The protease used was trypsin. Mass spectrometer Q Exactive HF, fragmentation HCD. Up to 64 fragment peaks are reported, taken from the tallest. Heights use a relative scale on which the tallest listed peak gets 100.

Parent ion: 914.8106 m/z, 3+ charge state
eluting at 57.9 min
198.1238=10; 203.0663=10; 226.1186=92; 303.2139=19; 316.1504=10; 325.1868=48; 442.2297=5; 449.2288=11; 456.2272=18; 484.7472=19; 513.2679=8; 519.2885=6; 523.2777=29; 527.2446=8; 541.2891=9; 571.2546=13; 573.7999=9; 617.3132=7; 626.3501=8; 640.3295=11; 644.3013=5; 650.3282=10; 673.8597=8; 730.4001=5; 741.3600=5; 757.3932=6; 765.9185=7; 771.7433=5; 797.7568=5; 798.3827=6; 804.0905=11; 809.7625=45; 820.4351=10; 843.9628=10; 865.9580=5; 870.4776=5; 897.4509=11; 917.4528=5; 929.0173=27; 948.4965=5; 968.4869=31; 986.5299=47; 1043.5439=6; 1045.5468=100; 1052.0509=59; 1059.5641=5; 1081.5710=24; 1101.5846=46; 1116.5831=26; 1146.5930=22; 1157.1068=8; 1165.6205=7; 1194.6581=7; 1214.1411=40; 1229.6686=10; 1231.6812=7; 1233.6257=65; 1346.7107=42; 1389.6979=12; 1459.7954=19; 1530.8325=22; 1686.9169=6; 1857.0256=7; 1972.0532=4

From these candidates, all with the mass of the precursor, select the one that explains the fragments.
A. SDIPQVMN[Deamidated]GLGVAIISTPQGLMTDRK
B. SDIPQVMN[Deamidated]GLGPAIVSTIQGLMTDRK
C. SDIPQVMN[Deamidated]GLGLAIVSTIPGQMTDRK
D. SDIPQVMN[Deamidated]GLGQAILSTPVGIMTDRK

A. Matched b and y ions by option: 30 for A, 18 for B, 22 for C and 17 for D.

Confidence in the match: high, 99%
Peaks accounted for:
mz,ion
303.2139,y2
519.2885,y4
650.3282,y5
820.4351,y7
948.4965,y8
1045.5468,y9
523.2777,y9(2+)
1146.5930,y10
573.7999,y10(2+)
1233.6257,y11
617.3132,y11(2+)
1346.7107,y12
673.8597,y12(2+)
1459.7954,y13
730.4001,y13(2+)
1530.8325,y14
765.9185,y14(2+)
1686.9169,y16
843.9628,y16(2+)
1857.0256,y18
929.0173,y18(2+)
1972.0532,y19
986.5299,y19(2+)
1052.0509,y20(2+)
1101.5846,y21(2+)
1165.6205,y22(2+)
1214.1411,y23(2+)
809.7625,y23(3+)
203.0663,b2
316.1504,b3
640.3295,b6
1043.5439,y20-NH3(2+)
1157.1068,y22-NH3(2+)
198.1238,int PQ-CO
226.1186,int PQ
325.1868,int PQV
456.2272,int PQVM
571.2546,int PQVMN[Deamidated]